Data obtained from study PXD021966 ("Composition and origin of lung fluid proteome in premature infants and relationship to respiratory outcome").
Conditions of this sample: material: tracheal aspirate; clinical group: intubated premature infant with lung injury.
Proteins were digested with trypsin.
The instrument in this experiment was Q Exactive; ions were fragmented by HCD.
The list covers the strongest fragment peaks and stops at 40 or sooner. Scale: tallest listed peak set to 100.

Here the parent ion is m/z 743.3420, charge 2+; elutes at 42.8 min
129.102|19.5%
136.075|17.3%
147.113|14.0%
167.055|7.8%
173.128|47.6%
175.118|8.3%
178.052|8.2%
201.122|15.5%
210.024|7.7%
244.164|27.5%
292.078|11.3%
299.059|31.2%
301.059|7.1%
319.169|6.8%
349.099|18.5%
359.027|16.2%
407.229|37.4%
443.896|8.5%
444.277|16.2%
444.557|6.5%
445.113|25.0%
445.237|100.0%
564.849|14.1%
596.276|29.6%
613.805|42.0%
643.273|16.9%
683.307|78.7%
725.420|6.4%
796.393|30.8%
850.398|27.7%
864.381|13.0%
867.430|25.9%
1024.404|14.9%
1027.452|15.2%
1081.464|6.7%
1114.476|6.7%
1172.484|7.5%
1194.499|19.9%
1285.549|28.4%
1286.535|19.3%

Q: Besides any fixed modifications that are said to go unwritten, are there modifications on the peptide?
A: Yes, it bears carbamidomethylation on C7.

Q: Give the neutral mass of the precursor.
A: Result 1484.669 Da; calc: (m/z − 1.00728) × 2.

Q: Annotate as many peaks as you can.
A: y1 at 175.118, y3 at 319.169, y6 at 596.276, y7 at 683.307, y8 at 796.393, y9 at 867.430, y10 at 1027.452, y11 at 1114.476, y14 at 1285.549, y14²⁺ at 643.273, b2 at 201.122, y9-NH3 at 850.398, a2 at 173.128, imm(Y) at 136.075

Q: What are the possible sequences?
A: SIGGGSC[Carbamidomethyl]AISGGYGSR [0.99]

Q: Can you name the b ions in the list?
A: b2.

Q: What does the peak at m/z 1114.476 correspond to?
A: The peak at m/z 1114.476 is the ion y11, which here means the last 11 residues (SCAISGGYGSR), charge 1+.

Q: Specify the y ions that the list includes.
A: y1, y3, y6, y7, y8, y9, y10, y11 and y14.